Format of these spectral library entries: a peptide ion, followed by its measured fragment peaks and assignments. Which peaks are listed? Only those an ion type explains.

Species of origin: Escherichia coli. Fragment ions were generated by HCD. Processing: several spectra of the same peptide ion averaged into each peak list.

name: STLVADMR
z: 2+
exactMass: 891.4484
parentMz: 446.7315
mass: [104.053,112.087,158.093,161.092,171.077,175.119,189.087,284.160,289.132,302.171,306.159,404.161,421.185,492.223,591.292,704.375]
relInt: [6,3,5,24,14,28,25,38,5,7,100,3,9,54,67,57]
annotation: ["immonium M","immonium R-NH3","y1-NH3","a2","b2-H2O","y1","b2","b3-H2O","y2-NH3","b3","y2","y3-NH3","y3","y4","y5","y6"]
Probability: 0.99

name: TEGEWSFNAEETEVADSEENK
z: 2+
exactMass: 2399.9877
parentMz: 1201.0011
mass: [102.055,120.082,129.103,147.114,159.092,186.089,203.103,207.115,213.089,217.083,231.098,235.110,244.131,261.156,270.110,288.118,314.099,330.169,332.109,349.155,372.191,389.171,390.203,399.158,417.160,501.232,519.242,589.246,603.248,606.276,704.286,721.302,774.331,792.340,891.406,934.353,1020.468,1021.455,1121.514,1450.651,1564.678,1798.799]
relInt: [12,12,24,8,100,14,44,14,17,7,67,14,13,38,14,52,13,12,8,11,19,24,15,14,45,13,13,12,10,57,8,35,11,69,23,8,12,8,17,11,13,13]
annotation: ["immonium E","immonium F","y1-H2O","y1","immonium W","internal NA","a2","internal SF-CO","b2-H2O","internal SE","b2","internal SF","y2-NH3","y2","b3-H2O","b3","internal DSE-H2O","internal TEV","internal DSE","internal SFN","y3-H2O","a4","y3","b4-H2O","b4","y4-H2O","y4","y5-NH3","b5","y5","y6-NH3","y6","y7-H2O","y7","y8","b8-NH3","y9","y9 13C","y10","y13","y14","y16"]
Probability: 0.99

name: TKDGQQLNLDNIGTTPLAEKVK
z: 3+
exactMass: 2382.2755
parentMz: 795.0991
mass: [183.151,211.147,212.141,230.079,230.152,244.132,314.174,374.280,392.753,411.228,443.281,503.324,530.264,539.324,557.286,574.362,605.797,614.308,638.393,658.321,670.850,771.406,784.498,789.431,885.549,986.596,998.531,1025.605,1043.617,1077.576,1113.558,1156.705,1210.589,1227.604,1270.748,1340.695,1385.774]
relInt: [6,5,5,5,15,9,12,8,21,6,6,7,6,8,9,10,9,14,7,8,11,14,72,8,14,18,9,13,100,8,17,8,7,29,7,7,6]
annotation: ["internal PL-CO","internal PL","b2-H2O","internal DN","b2","internal KD","internal LAE","y3","y7++","internal PLAE","y8++","y4","b5","internal PLAEK","b10++","y5","b11-NH3++","b11++","internal PLAEKV","b6","b12++","b7","y7","precursor-NH3+++","y8","y9","b9","y10-H2O","y10","y20++","b10","y11","b11-NH3","b11","y12","b12","y13"]
Probability: 0.99